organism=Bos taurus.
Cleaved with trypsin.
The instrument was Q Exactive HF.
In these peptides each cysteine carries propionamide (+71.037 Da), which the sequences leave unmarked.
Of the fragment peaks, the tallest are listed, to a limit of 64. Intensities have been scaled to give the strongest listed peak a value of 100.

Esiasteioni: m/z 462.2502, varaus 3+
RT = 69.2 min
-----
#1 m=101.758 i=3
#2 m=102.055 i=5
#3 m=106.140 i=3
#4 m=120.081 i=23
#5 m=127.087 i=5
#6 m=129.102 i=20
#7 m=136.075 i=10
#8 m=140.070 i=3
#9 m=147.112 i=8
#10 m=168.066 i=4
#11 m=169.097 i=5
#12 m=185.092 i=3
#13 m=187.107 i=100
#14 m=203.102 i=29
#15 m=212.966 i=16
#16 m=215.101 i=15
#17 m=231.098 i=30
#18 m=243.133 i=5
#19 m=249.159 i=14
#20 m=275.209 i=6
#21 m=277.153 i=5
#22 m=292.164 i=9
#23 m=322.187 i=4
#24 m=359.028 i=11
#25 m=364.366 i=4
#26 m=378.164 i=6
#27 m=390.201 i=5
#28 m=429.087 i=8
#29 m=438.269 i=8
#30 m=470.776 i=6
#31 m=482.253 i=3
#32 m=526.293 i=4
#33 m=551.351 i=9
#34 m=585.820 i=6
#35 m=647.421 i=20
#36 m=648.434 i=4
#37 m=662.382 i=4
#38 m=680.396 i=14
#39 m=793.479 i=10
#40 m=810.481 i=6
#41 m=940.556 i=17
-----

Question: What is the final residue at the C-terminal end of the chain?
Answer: Lysine, written K.

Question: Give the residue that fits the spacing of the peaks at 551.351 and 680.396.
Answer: Observed 129.045, residue mass 129.043, matched to glutamate (E).

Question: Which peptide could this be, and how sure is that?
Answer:
1. DVTEFLEIYKK (firm, 99%)

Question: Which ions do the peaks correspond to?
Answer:
Imm-E: 102.06
Imm-F: 120.08
y1-H2O: 129.10
Imm-Y: 136.08
y1: 147.11
a2: 187.11
internal TE-CO: 203.10
b2: 215.10
internal TE: 231.10
internal LE: 243.13
internal IY-CO: 249.16
y2: 275.21
internal IY: 277.15
internal YK: 292.16
internal TEF: 378.16
internal EFL: 390.20
y3: 438.27
y7(2+): 470.78
y8-H2O(2+): 526.29
y4: 551.35
y9(2+): 585.82
y5-H2O: 662.38
y5: 680.40
y6: 793.48
y7: 940.56